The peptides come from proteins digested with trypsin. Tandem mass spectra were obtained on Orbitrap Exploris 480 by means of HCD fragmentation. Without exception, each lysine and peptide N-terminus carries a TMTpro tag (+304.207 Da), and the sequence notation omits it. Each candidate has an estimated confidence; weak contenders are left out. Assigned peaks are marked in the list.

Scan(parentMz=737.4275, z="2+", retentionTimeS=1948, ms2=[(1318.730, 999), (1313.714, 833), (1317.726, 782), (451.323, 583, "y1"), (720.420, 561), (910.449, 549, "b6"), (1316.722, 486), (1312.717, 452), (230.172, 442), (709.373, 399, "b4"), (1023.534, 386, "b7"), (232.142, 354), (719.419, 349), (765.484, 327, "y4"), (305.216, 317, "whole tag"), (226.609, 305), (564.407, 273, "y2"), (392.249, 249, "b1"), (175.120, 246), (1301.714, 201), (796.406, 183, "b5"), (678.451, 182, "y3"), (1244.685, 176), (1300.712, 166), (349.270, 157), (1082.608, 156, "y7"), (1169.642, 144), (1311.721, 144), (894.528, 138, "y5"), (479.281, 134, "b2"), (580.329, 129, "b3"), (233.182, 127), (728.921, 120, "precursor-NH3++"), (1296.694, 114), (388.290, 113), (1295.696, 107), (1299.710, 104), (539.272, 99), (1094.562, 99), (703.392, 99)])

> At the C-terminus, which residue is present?
Residue: lysine (K).

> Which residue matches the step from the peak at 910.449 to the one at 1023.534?
It works out to 113.085, which fits leucine or isoleucine (L/I) (residue mass 113.084).

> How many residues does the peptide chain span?
It contains 8 residues.

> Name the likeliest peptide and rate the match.
1) SSTESNLK [99%]

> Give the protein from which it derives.
SAM and SH3 domain-containing protein 1 (Sash1, P59808), residues 742 to 749.